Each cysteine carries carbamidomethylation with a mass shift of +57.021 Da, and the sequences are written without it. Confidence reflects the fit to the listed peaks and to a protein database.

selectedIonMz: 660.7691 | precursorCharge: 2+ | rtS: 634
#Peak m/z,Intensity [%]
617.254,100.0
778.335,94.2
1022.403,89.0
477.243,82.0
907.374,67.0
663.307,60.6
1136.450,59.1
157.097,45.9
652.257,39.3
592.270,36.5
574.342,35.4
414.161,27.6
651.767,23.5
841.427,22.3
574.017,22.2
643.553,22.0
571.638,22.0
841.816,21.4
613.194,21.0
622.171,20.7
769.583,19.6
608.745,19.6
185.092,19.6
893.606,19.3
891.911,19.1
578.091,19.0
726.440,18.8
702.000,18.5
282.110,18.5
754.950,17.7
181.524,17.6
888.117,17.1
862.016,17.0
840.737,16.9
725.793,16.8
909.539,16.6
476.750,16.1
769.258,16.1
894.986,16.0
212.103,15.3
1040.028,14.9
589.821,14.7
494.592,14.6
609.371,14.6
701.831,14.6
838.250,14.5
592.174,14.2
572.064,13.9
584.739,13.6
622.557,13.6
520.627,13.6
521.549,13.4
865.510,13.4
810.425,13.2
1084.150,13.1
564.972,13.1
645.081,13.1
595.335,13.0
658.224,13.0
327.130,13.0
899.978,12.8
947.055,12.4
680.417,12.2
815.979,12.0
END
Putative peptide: SPNDEDAN[Deamidated]GTGSR (firm, 99%)
Elemental formula: C49H77N17O26
Precursor error: +0.8 ppm
Bonds covered: 8 of 12
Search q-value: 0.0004
Protein match: Uncharacterized protein (KIW84_064789, A0A9D4WFA7)
Order not fixed by the main ion series: G9-R13
Peak assignments:
a2	157.10
b2	185.09
int PN	212.10
b3-17	282.11
int PND	327.13
b4	414.16
y5	477.24
y6	592.27
y12-17^2	608.75
y12^2	617.25
parent-18^2	651.77
parent-17^2	652.26
y7	663.31
y8	778.34
y9	907.37
y10	1022.40
y11	1136.45

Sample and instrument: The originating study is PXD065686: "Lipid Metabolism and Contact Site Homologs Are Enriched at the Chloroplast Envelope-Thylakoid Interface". The material is from Lathyrus oleraceus. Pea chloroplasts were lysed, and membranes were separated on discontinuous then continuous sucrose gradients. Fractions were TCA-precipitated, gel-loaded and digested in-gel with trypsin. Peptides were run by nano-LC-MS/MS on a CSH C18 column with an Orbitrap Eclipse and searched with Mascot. The sample: material: chloroplast membrane fraction; extract: sucrose gradient membrane fraction, in-gel tryptic digest. The proteins were cleaved with trypsin. The instrument used was Orbitrap Eclipse.